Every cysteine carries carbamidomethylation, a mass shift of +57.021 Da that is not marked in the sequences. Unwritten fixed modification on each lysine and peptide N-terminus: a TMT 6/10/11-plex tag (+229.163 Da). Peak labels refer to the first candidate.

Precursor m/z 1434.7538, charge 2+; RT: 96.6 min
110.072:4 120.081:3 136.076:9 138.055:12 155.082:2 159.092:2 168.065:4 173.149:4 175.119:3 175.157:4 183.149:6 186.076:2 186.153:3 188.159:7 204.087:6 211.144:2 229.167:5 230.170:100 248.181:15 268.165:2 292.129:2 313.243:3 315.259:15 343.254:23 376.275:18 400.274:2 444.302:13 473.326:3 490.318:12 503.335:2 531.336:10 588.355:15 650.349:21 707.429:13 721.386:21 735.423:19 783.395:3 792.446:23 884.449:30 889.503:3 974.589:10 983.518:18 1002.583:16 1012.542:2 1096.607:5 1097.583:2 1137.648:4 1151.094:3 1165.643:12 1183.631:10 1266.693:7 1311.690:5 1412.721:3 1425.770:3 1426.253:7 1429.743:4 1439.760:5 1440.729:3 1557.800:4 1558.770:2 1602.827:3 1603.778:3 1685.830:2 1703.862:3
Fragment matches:
ion	m/z
y(1) +K	376.275
y(2) +N	490.318
y(3) +C	650.349
y(4) +A	721.386
y(5) +Y	884.449
y(6) +V	983.518
y(7) +I	1096.607
y(8) +S	1183.631
y(9) +Q	1311.690
y(10) +Q	1439.760
y(11) +Y	1602.827
y(12) +T	1703.862
b(1) +I	343.254
b(2) +T	444.302
b(3) +S	531.336
b(4) +G	588.355
b(5) +F	735.423
b(6) +G	792.446
b(7) +P	889.503
b(8) +I	1002.583
b(9) +Y	1165.643
b(10) +T	1266.693
b(11) +Y	1429.743
a(1)	315.259
a(3)	503.335
a(5)	707.429
a(8)	974.589
a(9)	1137.648
parent-NH3++	1426.253
internal-GP	155.082
internal-PI-CO	183.149
internal-PI	211.144
internal-GPI	268.165
internal-YQ	292.129
imm(F)	120.081
imm(Y)	136.076
tag ion	230.170
Shortlist:
1) ITSGFGPIYTYQQSIVYACNK (very high)
Modified residues: only the fixed ones | Calculated mass: 2867.4933 Da | Precursor mass error: -0.1 ppm | Intensity explained: 81% | Bond coverage: 20 of 20 | Observed mass: 2867.493 Da

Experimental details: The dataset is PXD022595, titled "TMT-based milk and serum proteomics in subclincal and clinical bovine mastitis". The specimen is from Bos taurus. Conditions of this sample: material: serum. Protein digestion was performed with trypsin. Acquired on Q Exactive.